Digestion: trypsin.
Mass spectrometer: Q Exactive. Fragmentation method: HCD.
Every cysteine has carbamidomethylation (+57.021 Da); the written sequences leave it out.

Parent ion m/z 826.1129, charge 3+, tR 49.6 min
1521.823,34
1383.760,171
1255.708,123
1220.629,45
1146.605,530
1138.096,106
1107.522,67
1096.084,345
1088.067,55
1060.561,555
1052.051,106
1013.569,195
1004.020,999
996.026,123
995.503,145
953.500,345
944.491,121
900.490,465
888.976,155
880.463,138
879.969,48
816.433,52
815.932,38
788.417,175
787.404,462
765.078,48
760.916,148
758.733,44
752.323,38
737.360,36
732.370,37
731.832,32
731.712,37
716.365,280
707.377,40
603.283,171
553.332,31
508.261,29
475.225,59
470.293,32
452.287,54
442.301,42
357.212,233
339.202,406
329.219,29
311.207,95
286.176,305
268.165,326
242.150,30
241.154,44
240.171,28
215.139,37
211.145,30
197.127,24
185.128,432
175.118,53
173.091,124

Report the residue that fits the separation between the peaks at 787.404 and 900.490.
The gap is 113.086, which matches leucine or isoleucine (L/I), residue mass 113.084.

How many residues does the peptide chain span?
The peptide has 21 residues.

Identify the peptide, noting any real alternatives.
ALTALTEQQHQK[GG]IIALQNGER, probability 0.99

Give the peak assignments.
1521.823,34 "?"
1383.760,171 "y11"
1255.708,123 "y10"
1220.629,45 "?"
1146.605,530 "y19^2+"
1138.096,106 "y19-NH3^2+"
1107.522,67 "?"
1096.084,345 "y18^2+"
1088.067,55 "?"
1060.561,555 "y17^2+"
1052.051,106 "y17-NH3^2+"
1013.569,195 "y9"
1004.020,999 "y16^2+"
996.026,123 "?"
995.503,145 "y16-NH3^2+"
953.500,345 "y15^2+"
944.491,121 "y15-H2O^2+"
900.490,465 "y8"
888.976,155 "y14^2+"
880.463,138 "y14-NH3^2+"
879.969,48 "y14-H2O^2+"
816.433,52 "y13-NH3^2+"
815.932,38 "?"
788.417,175 "?"
787.404,462 "y7"
765.078,48 "?"
760.916,148 "y12^2+"
758.733,44 "?"
752.323,38 "?"
737.360,36 "?"
732.370,37 "?"
731.832,32 "?"
731.712,37 "?"
716.365,280 "y6"
707.377,40 "?"
603.283,171 "y5"
553.332,31 "b6-H2O"
508.261,29 "int HQK[GG]"
475.225,59 "y4"
470.293,32 "b5"
452.287,54 "b5-H2O"
442.301,42 "a5"
357.212,233 "b4"
339.202,406 "b4-H2O"
329.219,29 "a4"
311.207,95 "?"
286.176,305 "b3"
268.165,326 "b3-H2O"
242.150,30 "int LQ"
241.154,44 "?"
240.171,28 "?"
215.139,37 "int LT"
211.145,30 "?"
197.127,24 "int LT-H2O"
185.128,432 "b2"
175.118,53 "y1"
173.091,124 "int TA"

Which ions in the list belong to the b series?
b2, b3, b4 and b5.

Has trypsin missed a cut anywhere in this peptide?
Count: 0.

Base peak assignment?
m/z 1004.020, ion y16^2+, the last 16 residues (TEQQHQKIIALQNGER), charge 2+.

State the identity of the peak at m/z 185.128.
Ion b2 is the peak at m/z 185.128: the first 2 residues (AL), charge 1+.